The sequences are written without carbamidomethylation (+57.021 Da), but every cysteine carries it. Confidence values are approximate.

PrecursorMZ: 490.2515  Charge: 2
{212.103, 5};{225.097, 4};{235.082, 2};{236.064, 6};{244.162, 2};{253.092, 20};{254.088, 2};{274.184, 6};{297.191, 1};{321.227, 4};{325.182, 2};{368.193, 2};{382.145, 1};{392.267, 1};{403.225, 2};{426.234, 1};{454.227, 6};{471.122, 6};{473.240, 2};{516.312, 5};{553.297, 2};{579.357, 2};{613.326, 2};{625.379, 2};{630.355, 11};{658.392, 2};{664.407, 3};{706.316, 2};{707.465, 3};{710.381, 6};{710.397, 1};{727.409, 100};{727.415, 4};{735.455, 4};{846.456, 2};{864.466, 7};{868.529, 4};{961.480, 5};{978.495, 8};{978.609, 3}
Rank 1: DHPNIEVR
Match confidence: confident, 99%
Molecular formula: C41H66N14O14
Precursor error: +0.2 ppm
Matched intensity: 72%
Bonds covered: 6 of 7
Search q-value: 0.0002
Species: Caulobacter vibrioides
Cleavage: one end was not made by the enzyme
Order not shown by the fragments: V7-R8
Annotation:
{212.103, 5} (PN internal);{225.097, 4} (a2);{235.082, 2} (b2-H2O);{236.064, 6} (?);{244.162, 2} (?);{253.092, 20} (b2);{254.088, 2} (?);{274.184, 6} (y2);{297.191, 1} (?);{321.227, 4} (?);{325.182, 2} (?);{368.193, 2} (?);{382.145, 1} (?);{392.267, 1} (?);{403.225, 2} (y3);{426.234, 1} (?);{454.227, 6} (PNIE internal);{471.122, 6} (?);{473.240, 2} (?);{516.312, 5} (y4);{553.297, 2} (PNIEV internal);{579.357, 2} (?);{613.326, 2} (y5-NH3);{625.379, 2} (?);{630.355, 11} (y5);{658.392, 2} (?);{664.407, 3} (?);{706.316, 2} (b6);{707.465, 3} (?);{710.381, 6} (y6-NH3);{710.397, 1} (?);{727.409, 100} (y6);{727.415, 4} (?);{735.455, 4} (?);{846.456, 2} (y7-H2O);{864.466, 7} (y7);{868.529, 4} (?);{961.480, 5} (?);{978.495, 8} (?);{978.609, 3} (?)

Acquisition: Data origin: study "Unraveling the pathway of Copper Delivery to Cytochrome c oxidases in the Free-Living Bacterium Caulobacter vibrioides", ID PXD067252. organism=Caulobacter vibrioides NA1000. Sample details: strain: NA1000; material: whole cells. The protease here was trypsin. The peptides were measured on timsTOF Pro.